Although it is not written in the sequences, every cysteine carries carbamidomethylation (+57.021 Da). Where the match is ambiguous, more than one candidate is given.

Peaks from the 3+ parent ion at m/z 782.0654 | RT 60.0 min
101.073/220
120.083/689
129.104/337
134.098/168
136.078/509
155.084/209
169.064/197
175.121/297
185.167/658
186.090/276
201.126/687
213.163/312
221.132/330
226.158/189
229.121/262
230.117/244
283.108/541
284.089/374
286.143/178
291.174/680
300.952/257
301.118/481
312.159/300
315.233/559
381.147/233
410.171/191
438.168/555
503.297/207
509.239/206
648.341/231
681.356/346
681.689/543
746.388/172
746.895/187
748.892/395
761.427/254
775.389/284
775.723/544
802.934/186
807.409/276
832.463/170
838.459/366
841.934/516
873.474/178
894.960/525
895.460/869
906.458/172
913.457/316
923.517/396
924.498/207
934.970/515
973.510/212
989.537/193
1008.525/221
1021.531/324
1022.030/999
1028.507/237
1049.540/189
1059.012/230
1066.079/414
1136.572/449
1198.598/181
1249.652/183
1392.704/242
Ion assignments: y7-H2O = 895.460, imm. F = 120.083, a2 = 201.126, y14^2 = 841.934, y13^2 = 748.892, b3-H2O = 312.159, y1 = 175.121, b2 = 229.121, y8 = 1028.507, imm. Q = 101.073, y4 = 503.297, y18-H2O^2 = 1049.540, y10 = 1198.598, internal-AVD = 286.143
Sequence: EVTFGQWGLQAVDSHWITNR (probable)
Precursor mass error: +14.8 ppm | Backbone bonds with an ion: 7 of 19 | Protein: Large ribosomal subunit protein uL16 (rplP, A0A2R7ZTQ1) | Location: 26-45 | Taxon: Carnobacterium divergens | Precursor neutral mass: 2343.174 Da | Order not shown by the fragments: E1-V2, T3-Q6, G8-Q10, A11-V12, D13-W16, I17-N19

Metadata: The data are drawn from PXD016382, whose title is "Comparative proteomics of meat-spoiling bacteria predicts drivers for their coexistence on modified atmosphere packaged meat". Conditions of this sample: material: bacterial cells; medium: meat simulation medium; time: exponential growth phase. Enzyme: trypsin. Setup: Q Exactive HF-X, HCD.